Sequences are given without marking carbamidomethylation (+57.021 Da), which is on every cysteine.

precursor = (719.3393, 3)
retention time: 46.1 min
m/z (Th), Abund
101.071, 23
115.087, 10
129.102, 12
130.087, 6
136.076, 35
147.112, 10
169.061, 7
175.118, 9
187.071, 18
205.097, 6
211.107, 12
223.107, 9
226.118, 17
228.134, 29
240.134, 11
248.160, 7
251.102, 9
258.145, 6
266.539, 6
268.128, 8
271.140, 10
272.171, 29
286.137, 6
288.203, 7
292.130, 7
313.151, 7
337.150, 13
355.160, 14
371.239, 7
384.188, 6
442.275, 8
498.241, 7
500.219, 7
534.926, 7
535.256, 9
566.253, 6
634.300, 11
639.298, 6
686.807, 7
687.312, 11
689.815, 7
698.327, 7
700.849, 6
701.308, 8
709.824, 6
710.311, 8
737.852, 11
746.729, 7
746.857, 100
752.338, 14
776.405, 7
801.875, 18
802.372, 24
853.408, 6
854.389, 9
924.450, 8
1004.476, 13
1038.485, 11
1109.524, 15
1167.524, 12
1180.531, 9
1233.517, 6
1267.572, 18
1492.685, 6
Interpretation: EGVSYQPQSAANEDTHAVPR
Chance of being right: 0.99
Next best: none close
Modified residues: none
Elemental formula: C90H138N28O34
Calculated mass: 2154.9930 Da
Precursor mass error: +1.4 ppm
Share of listed intensity explained: 58%
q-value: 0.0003
Assigned peaks:
y14 2+: 746.857
immonium Y: 136.076
y2: 272.171
y15-NH3 2+: 802.372
immonium Q: 101.071
y15-H2O 2+: 801.875
b2: 187.071
int. QP: 226.118
y10: 1109.524
b4-H2O: 355.160
y14-H2O 2+: 737.852
y12 2+: 634.300
y9: 1038.485
int. SY-CO: 223.107
y1: 175.118
int. SY: 251.102
y4: 442.275
y8: 924.450
b3-H2O: 268.128
y3: 371.239
y13-NH3 2+: 689.815
int. YQ: 292.130
y13 2+: 698.327
b2-H2O: 169.061
int. PQS: 313.151
int. PQSA: 384.188
a3: 258.145
y14: 1492.685
b3: 286.137

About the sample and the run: The sample under study is from Marchantia polymorpha. Conditions of this sample: run type: fraction series; material: thallus with rhizoids; pooled conditions: Tak-1, Tak-2, Mpfer-1, Mpmri-1; extract: strong cation exchange fractionation; fraction: SCX fraction 5. Enzyme: trypsin. Acquired on Q Exactive Plus with HCD.